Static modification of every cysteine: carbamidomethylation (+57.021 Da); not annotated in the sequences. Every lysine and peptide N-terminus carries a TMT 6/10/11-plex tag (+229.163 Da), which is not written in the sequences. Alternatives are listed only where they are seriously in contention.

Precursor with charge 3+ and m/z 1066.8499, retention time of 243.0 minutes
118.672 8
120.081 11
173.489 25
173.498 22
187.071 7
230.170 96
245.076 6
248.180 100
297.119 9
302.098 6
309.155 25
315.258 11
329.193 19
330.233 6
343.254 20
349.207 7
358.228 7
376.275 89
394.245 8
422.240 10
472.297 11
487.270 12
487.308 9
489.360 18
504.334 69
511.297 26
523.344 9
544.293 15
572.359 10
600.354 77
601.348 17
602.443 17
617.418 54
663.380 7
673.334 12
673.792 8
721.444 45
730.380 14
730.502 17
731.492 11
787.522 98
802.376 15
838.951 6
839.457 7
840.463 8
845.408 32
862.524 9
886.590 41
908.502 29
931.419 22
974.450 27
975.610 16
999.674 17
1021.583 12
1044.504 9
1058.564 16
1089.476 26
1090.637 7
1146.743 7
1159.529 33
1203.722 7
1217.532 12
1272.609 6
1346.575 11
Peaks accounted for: 376.275 [y(1)] | 504.334 [y(2)] | 617.418 [y(3)] | 730.502 [y(4)] | 787.522 [y(5)] | 886.590 [y(6)] | 999.674 [y(7)] | 1146.743 [y(8)] | 343.254 [b(1)] | 472.297 [b(2)] | 730.380 [b(4)] | 845.408 [b(5)] | 974.450 [b(6)] | 1089.476 [b(7)] | 1217.532 [b(8)] | 1346.575 [b(9)] | 487.308 [y(2)-NH3] | 315.258 [a(1)] | 187.071 [int. GE] | 245.076 [int. ED] | 302.098 [int. EDG] | 120.081 [immonium F] | 230.170 [intact tag]
ID: LEEEDEDQEDGESGCTFLVGLIQK (secure)
Modifications: only the fixed ones | Precursor mass error: -1.5 ppm | Explained intensity: 48% | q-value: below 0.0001 | Observed mass: 3197.528 Da | Residues whose order the peaks leave open: D10-T16
Probably co-isolated: GAGEEEEIDIMELLK [z=2] - 358.228 [b(2)] | 489.360 [y(2)] | 544.293 [b(4)] | 602.443 [y(3)] | 673.334 [b(5)] | 802.376 [b(6)] | 862.524 [y(5)] | 931.419 [b(7)] | 975.610 [y(6)] | 1044.504 [b(8)] | 1090.637 [y(7)] | 1159.529 [b(9)] | 1203.722 [y(8)] | 1272.609 [b(10)]

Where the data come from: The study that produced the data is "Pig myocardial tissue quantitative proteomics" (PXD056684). Origin (species): Sus scrofa domesticus. Sample conditions: strain: Large White; material: myocardial tissue. Protein digestion was performed with trypsin. Instrument: Orbitrap Fusion, HCD.